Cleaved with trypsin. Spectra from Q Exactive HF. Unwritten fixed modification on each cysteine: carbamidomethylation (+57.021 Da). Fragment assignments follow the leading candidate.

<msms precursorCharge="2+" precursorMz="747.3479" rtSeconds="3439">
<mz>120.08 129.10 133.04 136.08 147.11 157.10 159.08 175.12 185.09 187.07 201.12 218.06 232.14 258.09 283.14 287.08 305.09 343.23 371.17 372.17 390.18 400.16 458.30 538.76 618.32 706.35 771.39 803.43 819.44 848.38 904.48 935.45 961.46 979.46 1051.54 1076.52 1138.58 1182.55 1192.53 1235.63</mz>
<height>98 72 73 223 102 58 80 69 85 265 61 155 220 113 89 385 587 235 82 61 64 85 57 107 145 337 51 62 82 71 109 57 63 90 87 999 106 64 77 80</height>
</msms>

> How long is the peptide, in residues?
Number of residues: 13.

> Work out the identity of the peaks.
175.12 is y1 | 232.14 is y2 | 706.35 is y6 | 819.44 is y7 | 979.46 is y8 | 1076.52 is y9 | 538.76 is y9 2+ | 218.06 is b2 | 305.09 is b3 | 961.46 is y8-H2O | 287.08 is b3-H2O | 400.16 is b4-H2O | 133.04 is a1 | 201.12 is int. SL | 258.09 is int. PC | 371.17 is int. LPC | 136.08 is imm(Y)

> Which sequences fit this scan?
  CGSLPCLPYVDGR (0.99)
Apparently also in the isolation window: GEAPSFTSEMLPVK (2+, m/z 746.87): 147.11 is y1 | 187.07 is b2 | 343.23 is y3 | 803.43 is y7 | 904.48 is y8 | 1051.54 is y9 | 1138.58 is y10 | 1235.63 is y11